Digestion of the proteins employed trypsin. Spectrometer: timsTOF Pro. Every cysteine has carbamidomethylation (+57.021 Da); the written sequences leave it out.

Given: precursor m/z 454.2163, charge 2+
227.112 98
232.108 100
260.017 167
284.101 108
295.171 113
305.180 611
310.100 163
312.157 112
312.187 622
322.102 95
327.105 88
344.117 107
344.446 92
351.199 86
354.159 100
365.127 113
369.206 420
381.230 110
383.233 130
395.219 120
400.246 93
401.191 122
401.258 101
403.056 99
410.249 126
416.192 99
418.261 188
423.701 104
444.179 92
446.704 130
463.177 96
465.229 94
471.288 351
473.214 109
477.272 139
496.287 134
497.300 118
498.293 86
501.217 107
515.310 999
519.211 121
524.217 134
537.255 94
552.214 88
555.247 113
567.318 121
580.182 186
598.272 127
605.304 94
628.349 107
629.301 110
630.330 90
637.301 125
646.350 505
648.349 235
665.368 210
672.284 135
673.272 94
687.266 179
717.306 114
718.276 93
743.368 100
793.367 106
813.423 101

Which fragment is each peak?
305.18 → y3
365.13 → a3
418.26 → y4
497.30 → y5-H2O
498.29 → y5-NH3
515.31 → y5
628.35 → y6-H2O
646.35 → y6

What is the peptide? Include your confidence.
CTMPLTGK (prob. 0.99)

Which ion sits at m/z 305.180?
m/z 305.180 is identified as y3, representing the last 3 residues (TGK), charge 1+.

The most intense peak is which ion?
The ion observed at m/z 515.310 is y5. It represents the last 5 residues (PLTGK), charge 1+.

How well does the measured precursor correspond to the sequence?
The m/z calculates to 454.2224, so the error is -13.5 ppm.